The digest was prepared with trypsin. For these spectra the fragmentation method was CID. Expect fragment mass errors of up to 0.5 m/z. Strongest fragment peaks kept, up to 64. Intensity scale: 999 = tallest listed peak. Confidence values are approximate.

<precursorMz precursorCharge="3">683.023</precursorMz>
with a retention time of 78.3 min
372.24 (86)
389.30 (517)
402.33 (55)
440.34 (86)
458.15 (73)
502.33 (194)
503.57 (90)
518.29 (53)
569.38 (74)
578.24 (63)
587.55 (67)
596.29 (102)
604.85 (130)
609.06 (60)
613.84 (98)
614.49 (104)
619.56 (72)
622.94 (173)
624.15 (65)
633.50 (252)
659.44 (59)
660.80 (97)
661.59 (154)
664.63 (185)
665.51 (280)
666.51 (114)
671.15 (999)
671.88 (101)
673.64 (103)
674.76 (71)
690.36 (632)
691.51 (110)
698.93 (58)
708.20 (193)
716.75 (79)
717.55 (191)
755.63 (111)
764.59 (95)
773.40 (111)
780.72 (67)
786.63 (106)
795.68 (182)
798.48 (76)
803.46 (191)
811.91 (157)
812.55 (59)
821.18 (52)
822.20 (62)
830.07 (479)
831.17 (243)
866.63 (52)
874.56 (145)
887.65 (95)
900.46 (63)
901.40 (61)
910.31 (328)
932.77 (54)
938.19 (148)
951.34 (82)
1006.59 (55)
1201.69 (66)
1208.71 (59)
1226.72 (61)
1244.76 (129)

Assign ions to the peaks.
y3 +NQK = 389.30, y4 +I = 502.33, y5 +M = 633.50, y6 +G = 690.36, y7 +I = 803.46, y7(2+) = 402.33, y8 +A = 874.56, y12(2+) = 660.80, y13(2+) +I = 717.55, y15(2+) +GV = 795.68, y17(2+) +IA = 887.65, y18(2+) +T = 938.19, b5 = 458.15, b7 +GV = 614.49, b9 +IA = 798.48, b12(2+) +DEM = 587.55, b13 +A = 1244.76, b13(2+) = 622.94, b15(2+) +IG = 708.20, b16(2+) +M = 773.40, b17(2+) +I = 830.07, b19(2+) +NQ = 951.34, y3-NH3 = 372.24, b5-H2O = 440.34, b13-H2O = 1226.72, b13-H2O(2+) = 613.84, b15-H2O(2+) = 698.93, b16-H2O(2+) = 764.59, b17-H2O(2+) = 821.18, y15-H2O(2+) or y7-NH3 = 786.63, y6 M+1 = 691.51

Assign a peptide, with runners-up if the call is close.
ATTIAGVIADEMAIGMINQK
Conf.: firm
Could also be: none

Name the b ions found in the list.
b5, b7, b9, b12, b13, b15, b16, b17 and b19.

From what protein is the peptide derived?
UPF0210 protein SAMN02745229_00422 (SAMN02745229_00422, A0A1M5SWC4, Butyrivibrio fibrisolvens), residues 379 to 398.

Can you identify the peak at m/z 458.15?
mz=458.15; ion=b5; description=the first 5 residues (ATTIA), charge 1+

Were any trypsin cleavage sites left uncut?
The peptide contains none.